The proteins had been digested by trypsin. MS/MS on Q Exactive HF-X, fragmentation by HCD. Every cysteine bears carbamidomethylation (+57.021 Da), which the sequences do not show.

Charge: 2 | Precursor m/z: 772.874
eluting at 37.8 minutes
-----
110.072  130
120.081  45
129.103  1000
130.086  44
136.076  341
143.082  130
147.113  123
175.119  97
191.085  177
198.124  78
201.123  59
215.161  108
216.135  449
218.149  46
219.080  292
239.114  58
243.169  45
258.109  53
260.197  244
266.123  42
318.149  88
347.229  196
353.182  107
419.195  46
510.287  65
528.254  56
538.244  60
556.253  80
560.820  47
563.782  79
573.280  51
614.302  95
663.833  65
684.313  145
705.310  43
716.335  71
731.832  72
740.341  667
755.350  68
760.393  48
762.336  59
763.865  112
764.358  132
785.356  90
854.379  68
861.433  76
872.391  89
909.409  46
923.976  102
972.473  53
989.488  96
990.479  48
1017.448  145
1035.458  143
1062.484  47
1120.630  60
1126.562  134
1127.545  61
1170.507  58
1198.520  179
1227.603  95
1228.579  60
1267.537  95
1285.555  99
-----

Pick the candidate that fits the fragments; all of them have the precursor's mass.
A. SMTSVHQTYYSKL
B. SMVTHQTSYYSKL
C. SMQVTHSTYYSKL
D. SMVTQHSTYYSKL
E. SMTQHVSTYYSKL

Option B. b and y ions matched: 9 for A, 21 for B, 11 for C, 17 for D and 11 for E.

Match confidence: firm, 99%
Peak identities: y2 (260.197) | y3 (347.229) | y4 (510.287) | y6 (760.393) | y7 (861.433) | y8 (989.488) | y9 (1126.562) | y9²⁺ (563.782) | y10 (1227.603) | y10²⁺ (614.302) | y11²⁺ (663.833) | b2 (219.080) | b3 (318.149) | b4 (419.195) | b5 (556.253) | b6 (684.313) | b7 (785.356) | b8 (872.391) | b9 (1035.458) | b10 (1198.520) | b11 (1285.555) | y2-NH3 (243.169) | y8-NH3 (972.473) | b5-H2O (538.244) | b8-H2O (854.379) | b9-H2O (1017.448) | b11-H2O (1267.537) | a2 (191.085) | precursor-H2O²⁺ (763.865) | precursor-NH3²⁺ (764.358) | internal SK-H2O (198.124) | internal VT (201.123) | internal SK (216.135) | internal TH (239.114) | internal HQ (266.123) | immonium H (110.072) | immonium Y (136.076)